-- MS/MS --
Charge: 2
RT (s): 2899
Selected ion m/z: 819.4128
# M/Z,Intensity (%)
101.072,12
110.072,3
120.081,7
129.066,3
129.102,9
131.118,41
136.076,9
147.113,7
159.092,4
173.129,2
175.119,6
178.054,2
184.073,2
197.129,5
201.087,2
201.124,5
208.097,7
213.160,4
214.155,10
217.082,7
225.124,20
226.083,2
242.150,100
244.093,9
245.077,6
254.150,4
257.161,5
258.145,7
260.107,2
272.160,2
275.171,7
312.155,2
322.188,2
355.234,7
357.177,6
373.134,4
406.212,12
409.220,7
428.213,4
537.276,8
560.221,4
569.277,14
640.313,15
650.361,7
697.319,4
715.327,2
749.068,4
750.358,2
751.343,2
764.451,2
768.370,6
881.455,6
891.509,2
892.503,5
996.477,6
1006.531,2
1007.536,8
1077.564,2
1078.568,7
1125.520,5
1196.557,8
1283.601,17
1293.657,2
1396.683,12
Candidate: LQISAEDLQAYMQK (99%)
PTMs: none; Elemental formula: C71H116N18O24S; Theoretical neutral mass: 1636.8131 Da; Mass error: -1.2 ppm; Share of listed intensity explained: 66%; Bond coverage: 12 of 13; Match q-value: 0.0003; Precursor neutral mass: 1636.811 Da
Fragment ions: 101.072 immonium Q, 129.102 y1-H2O, 136.076 immonium Y, 147.113 y1, 173.129 int IS-CO, 201.087 int AE, 201.124 int IS, 214.155 a2, 217.082 int ED-CO, 225.124 b2-NH3, 242.150 b2, 245.077 int ED, 254.150 int ISA-H2O, 257.161 y2-H2O, 258.145 y2-NH3, 260.107 int MQ, 272.160 int ISA, 275.171 y2, 355.234 b3, 357.177 int DLQ, 406.212 y3, 428.213 int DLQA, 569.277 y4, 640.313 y5, 751.343 y6-NH3, 768.370 y6, 881.455 y7, 996.477 y8, 1125.520 y9, 1196.557 y10, 1283.601 y11, 1396.683 y12

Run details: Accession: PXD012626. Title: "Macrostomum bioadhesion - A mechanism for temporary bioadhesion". Species sampled: Macrostomum lignano. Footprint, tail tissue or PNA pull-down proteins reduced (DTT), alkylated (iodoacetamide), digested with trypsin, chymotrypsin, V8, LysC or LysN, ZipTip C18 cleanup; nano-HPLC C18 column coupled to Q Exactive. Sample details: strain: DV1; material: tail tissue; extract: deglycosylated. Proteins were proteolysed with trypsin. Note that the data were acquired on Q Exactive with HCD fragmentation.